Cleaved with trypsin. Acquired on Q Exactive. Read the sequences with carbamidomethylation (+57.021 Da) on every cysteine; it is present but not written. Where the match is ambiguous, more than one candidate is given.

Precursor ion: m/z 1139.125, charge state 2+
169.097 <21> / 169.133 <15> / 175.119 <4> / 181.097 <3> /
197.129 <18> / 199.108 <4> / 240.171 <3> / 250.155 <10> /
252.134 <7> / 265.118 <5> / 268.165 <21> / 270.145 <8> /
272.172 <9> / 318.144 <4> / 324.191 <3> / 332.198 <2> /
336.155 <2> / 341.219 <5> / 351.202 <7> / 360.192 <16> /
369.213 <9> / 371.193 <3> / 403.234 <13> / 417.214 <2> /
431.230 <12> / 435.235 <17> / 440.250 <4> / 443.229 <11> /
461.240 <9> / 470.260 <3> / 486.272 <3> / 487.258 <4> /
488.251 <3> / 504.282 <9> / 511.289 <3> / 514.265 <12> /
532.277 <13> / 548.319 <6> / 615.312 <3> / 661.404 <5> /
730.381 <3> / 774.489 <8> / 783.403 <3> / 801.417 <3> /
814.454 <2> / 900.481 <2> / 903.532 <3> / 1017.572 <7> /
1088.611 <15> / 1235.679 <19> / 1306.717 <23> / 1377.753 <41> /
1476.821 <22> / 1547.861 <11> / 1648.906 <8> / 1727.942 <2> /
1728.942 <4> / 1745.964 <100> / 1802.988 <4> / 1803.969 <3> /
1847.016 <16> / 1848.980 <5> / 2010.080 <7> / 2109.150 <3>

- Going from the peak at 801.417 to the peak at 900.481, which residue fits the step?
  A residue mass of 99.068, that of valine (V), matches the observed gap of 99.064.

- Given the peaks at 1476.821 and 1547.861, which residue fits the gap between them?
  The distance between the peaks is 71.040, which fits the residue mass of alanine (A), 71.037.

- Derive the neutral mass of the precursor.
  2276.235 Da, from (m/z − 1.00728) × 2.

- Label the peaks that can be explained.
  y1 at 175.119, y2 at 272.172, y3 at 435.235, y4 at 548.319, y5 at 661.404, y6 at 774.489, y7 at 903.532, y8 at 1017.572, y9 at 1088.611, y10 at 1235.679, y11 at 1306.717, y12 at 1377.753, y13 at 1476.821, y14 at 1547.861, y15 at 1648.906, y16 at 1745.964, y17 at 1847.016, y18 at 2010.080, y19 at 2109.150, b2 at 169.097, b3 at 268.165, b4 at 431.230, b5 at 532.277, b7 at 730.381, b8 at 801.417, b9 at 900.481, y16-H2O at 1727.942, y16-NH3 at 1728.942, b3-H2O at 250.155, b5-H2O at 514.265, b8-H2O at 783.403, a3 at 240.171, a4 at 403.234, a5 at 504.282, int. PV-CO at 169.133, int. TP-H2O at 181.097, int. PV at 197.129, int. TP at 199.108, int. PTA-H2O at 252.134, int. YT at 265.118, int. PTA at 270.145, int. PVY at 360.192, int. PTAV at 369.213, int. TPTA at 371.193, int. PTAVA at 440.250, int. PVYT at 461.240, int. NELL at 470.260, int. PTAVAA at 511.289

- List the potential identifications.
  APVYTPTAVAAFANELLIYPR
Match confidence: strong, 90%

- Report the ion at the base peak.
  mz=1745.964; ion=y16; description=the last 16 residues (PTAVAAFANELLIYPR), charge 1+

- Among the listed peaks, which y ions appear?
  y1, y2, y3, y4, y5, y6, y7, y8, y9, y10, y11, y12, y13, y14, y15, y16, y17, y18 and y19.

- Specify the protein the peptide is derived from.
  Epoxide hydrolase (M514_11777, A0A085MVS6), residues 399 to 419.